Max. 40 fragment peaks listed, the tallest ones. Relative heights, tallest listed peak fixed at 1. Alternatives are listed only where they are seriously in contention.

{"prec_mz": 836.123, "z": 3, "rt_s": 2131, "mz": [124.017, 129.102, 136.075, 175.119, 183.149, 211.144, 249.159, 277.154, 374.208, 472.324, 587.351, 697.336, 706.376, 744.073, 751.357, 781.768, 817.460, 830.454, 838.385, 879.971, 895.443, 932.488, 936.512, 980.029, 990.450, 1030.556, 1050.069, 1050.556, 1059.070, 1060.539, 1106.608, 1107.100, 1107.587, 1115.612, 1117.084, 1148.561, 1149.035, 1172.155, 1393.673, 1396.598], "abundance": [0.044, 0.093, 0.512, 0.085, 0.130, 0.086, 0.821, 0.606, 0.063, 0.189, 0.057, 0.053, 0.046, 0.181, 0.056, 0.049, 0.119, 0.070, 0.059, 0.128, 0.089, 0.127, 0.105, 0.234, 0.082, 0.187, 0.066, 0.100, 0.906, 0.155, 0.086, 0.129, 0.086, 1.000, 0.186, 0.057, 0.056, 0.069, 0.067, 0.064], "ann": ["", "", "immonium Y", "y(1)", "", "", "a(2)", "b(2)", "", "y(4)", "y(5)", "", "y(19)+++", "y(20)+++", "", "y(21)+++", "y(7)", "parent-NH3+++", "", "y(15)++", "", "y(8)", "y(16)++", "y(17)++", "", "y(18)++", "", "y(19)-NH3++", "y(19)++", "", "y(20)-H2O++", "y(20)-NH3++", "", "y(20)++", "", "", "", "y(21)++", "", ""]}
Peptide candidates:
#1 YLLGTSIARPC(pam)ISKDMVDLAIR, probability 0.65
#2 other, probability 0.35
Observed mass: 2505.347 Da

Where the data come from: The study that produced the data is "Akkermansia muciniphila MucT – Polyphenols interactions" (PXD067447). Derived from Akkermansia muciniphila ATCC BAA-835. Sample details: strain: MucT (ATCC BAA-835); material: cells; medium: basal medium; treatment: vehicle control; time: 21 h. Digestion was done with trypsin. Fragmentation: HCD; instrument: Orbitrap Exploris 480.